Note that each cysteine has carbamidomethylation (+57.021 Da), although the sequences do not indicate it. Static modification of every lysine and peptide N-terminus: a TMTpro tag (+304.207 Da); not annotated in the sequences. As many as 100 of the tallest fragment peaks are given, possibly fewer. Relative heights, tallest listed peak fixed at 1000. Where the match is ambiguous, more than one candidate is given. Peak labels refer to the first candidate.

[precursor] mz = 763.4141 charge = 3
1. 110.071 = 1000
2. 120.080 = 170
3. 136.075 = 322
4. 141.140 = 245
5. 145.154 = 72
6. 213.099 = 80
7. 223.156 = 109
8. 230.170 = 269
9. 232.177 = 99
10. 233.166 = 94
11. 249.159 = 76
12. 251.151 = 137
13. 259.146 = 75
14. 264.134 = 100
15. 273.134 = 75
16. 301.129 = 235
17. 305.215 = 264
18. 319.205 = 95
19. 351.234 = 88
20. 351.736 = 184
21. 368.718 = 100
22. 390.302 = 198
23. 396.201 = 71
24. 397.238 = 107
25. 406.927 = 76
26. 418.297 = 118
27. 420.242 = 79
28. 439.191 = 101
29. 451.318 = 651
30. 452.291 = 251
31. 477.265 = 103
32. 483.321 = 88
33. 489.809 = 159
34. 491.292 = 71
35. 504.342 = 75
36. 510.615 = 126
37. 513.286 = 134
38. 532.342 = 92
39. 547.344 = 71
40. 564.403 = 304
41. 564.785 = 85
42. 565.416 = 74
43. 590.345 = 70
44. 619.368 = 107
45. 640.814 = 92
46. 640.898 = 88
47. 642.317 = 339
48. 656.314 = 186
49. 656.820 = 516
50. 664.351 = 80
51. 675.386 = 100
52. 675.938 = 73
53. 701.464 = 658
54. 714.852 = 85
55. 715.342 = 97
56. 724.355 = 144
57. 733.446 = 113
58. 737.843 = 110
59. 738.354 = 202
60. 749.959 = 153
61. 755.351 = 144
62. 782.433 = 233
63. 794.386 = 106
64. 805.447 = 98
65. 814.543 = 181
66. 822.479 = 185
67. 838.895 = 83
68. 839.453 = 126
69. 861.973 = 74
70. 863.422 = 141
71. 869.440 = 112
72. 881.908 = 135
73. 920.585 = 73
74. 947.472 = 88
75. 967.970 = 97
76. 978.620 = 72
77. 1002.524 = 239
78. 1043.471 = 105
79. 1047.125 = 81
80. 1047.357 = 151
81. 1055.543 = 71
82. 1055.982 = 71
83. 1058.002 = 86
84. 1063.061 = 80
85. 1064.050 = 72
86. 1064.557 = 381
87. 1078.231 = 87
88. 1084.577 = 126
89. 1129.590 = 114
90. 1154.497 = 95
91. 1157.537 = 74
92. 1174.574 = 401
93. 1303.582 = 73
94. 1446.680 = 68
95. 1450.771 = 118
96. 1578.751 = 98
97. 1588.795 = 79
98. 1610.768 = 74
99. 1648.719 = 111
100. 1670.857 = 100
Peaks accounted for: 110.07 is immonium H, 136.08 is immonium Y, 305.22 is whole tag, 351.23 is y3²⁺, 390.30 is a1, 418.30 is b1, 451.32 is y1, 504.34 is a2, 532.34 is b2, 564.40 is y2, 619.37 is b3, 656.31 is b9²⁺, 701.46 is y3, 737.84 is b10²⁺, 782.43 is b4, 794.39 is b11²⁺, 814.54 is y4, 839.45 is b5, 1002.52 is b6, 1157.54 is b8-NH3, 1174.57 is b8
Best match: INSYGYGDHYIHIK
Confidence: confident
Close rivals: none
Mods: only the fixed ones
Molecular formula: C94[13C]14H160N22[15N]4O28
Monoisotopic mass: 2287.2246 Da
Backbone bonds with an ion: 12 of 13
Measured neutral mass: 2287.220 Da
Residues the ladder does not order: G7-D8

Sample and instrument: The sample derives from Homo sapiens. The sample: run type: fraction series; material: spinal cord tissue; extract: high-pH reversed-phase peptide fraction; fraction: 06. The digest was prepared with trypsin. Measured on Orbitrap Astral (HCD).